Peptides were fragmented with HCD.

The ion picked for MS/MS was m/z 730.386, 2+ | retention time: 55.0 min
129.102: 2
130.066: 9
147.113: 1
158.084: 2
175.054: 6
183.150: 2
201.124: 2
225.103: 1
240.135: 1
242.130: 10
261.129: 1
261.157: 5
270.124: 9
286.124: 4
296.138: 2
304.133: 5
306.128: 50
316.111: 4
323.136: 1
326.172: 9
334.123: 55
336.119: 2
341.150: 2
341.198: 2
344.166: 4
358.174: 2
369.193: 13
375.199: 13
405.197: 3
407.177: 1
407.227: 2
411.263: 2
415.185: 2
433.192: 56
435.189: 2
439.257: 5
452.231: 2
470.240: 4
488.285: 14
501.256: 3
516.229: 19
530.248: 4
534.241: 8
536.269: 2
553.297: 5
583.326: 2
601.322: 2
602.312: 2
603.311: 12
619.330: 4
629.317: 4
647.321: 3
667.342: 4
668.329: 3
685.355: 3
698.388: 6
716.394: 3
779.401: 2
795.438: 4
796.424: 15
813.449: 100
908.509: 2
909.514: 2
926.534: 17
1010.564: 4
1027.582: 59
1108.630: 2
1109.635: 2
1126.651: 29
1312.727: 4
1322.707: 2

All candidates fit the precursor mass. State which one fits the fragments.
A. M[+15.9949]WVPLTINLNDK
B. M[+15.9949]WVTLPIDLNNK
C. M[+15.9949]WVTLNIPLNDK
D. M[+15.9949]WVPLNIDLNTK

B = M[+15.9949]WVTLPIDLNNK. Matched b and y ions per candidate: 9 for A, 16 for B, 11 for C and 7 for D.

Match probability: 0.99
Interpreted peaks:
147.11 y1
261.16 y2
375.20 y3
488.29 y4
603.31 y5
716.39 y6
813.45 y7
407.23 y7++
926.53 y8
1027.58 y9
1126.65 y10
1312.73 y11
334.12 b2
433.19 b3
534.24 b4
647.32 b5
129.10 y1-H2O
358.17 y3-NH3
698.39 y6-H2O
795.44 y7-H2O
796.42 y7-NH3
909.51 y8-NH3
1010.56 y9-NH3
1108.63 y10-H2O
270.12 b2-CH4SO
316.11 b2-H2O
369.19 b3-CH4SO
415.19 b3-H2O
470.24 b4-CH4SO
516.23 b4-H2O
583.33 b5-CH4SO
629.32 b5-H2O
306.13 a2
405.20 a3
619.33 a5
201.12 int(VT)
326.17 int(PID)
411.26 int(VTLP)
439.26 int(LPID)
553.30 int(PIDLN)
667.34 int(PIDLNN)
1109.64 y10-H2O isotope